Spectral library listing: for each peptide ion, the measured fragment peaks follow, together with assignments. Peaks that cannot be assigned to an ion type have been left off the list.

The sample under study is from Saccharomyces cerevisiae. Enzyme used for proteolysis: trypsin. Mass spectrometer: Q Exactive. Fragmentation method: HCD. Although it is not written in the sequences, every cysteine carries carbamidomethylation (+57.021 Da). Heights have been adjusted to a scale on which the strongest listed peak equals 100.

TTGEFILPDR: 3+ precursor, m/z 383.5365
120.08|28[Imm-F] 158.09|6[y1-17] 159.08|7[int TG]
175.11|8[a2] 175.12|79[y1] 185.09|8[b2-18]
187.07|6[int GE] 194.10|15[y3^2] 203.10|6[b2]
213.09|6[int PD] 242.11|7[b3-18] 270.11|4[int TGE-18]
273.12|6[y2-17] 277.12|9[int EF] 288.12|9[int TGE]
290.14|11[y2] 334.14|12[int GEF] 370.17|13[y3-17]
371.15|6[b4-18] 387.20|100[y3] 389.16|6[b4]
500.28|25[y4] 508.24|5[a5] 518.22|10[b5-18]
536.23|8[b5] 631.31|4[b6-18]
Reliability: 99%

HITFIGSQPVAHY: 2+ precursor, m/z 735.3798
120.08|7[Imm-F] 136.08|11[Imm-Y] 181.11|3[int AH-28]
209.10|12[int AH] 223.15|100[a2] 251.15|70[b2]
301.13|6[y2-18] 319.14|27[y2] 352.20|3[b3]
386.20|2[int IGSQ] 390.18|15[y3] 481.25|3[b4-18]
584.35|3[a5] 586.30|24[y5] 612.35|6[b5]
669.37|3[b6] 801.38|3[y7] 858.40|16[y8]
866.45|6[b8-18] 884.46|9[b8] 971.49|4[y9]
1118.56|4[y10] 1151.61|9[b11] 1201.59|7[y11-18]
1219.60|33[y11]
Reliability: 99%